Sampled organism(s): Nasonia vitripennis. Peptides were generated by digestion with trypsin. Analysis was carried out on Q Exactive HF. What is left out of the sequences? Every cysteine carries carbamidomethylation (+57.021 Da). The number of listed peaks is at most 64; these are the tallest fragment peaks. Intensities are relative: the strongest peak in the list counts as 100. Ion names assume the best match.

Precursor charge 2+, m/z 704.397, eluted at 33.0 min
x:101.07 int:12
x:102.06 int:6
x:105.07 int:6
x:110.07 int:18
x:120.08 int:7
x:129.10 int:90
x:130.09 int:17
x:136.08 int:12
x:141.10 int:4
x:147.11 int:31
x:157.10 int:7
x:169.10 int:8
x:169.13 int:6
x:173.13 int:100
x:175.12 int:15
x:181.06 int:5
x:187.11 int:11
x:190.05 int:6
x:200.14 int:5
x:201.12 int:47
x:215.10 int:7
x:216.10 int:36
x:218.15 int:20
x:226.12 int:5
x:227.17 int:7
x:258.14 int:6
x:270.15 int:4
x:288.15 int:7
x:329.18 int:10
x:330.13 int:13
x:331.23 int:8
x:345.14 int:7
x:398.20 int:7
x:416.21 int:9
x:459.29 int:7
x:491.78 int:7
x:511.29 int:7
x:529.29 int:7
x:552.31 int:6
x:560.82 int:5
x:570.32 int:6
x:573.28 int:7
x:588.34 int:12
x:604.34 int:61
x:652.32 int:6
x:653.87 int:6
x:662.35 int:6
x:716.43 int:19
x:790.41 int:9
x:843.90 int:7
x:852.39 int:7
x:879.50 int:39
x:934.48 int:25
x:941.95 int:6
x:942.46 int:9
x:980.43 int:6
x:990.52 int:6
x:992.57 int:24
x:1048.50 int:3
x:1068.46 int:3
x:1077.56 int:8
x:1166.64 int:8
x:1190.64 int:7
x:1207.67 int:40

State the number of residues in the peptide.
12 amino acid residues.

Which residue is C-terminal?
Lysine, symbol K.

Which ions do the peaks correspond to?
147.11 = y1+, 218.15 = y2+, 331.23 = y3+, 459.29 = y4+, 588.34 = y5+, 716.43 = y6+, 879.50 = y7+, 992.57 = y8+, 560.82 = y9++, 1207.67 = y10+, 604.34 = y10++, 653.87 = y11++, 201.12 = b2+, 288.15 = b3+, 416.21 = b4+, 529.29 = b5+, 1077.56 = b9+, 1190.64 = b10+, 129.10 = y1-H2O+, 130.09 = y1-NH3+, 200.14 = y2-H2O+, 570.32 = y5-H2O+, 552.31 = y9-NH3++, 270.15 = b3-H2O+, 398.20 = b4-H2O+, 511.29 = b5-H2O+, 173.13 = a2+, 169.10 = VS-H2O internal, 187.11 = VS internal, 216.10 = SQ internal, 258.14 = KE internal, 329.18 = SQL internal, 101.07 = immonium Q, 102.06 = immonium E, 136.08 = immonium Y

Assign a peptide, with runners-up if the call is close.
TVSQLYKEQLAK - 0.99

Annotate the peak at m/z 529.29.
The peak at m/z 529.29 is b5+: the first 5 residues (TVSQL), charge 1+.

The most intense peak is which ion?
m/z 173.13 is a2+: the first 2 residues (TV), charge 1+, minus CO.

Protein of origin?
Myosin heavy chain, non-muscle (A0A7M7PWB7), residues 663 to 674; number of other genes with the same peptide: 3.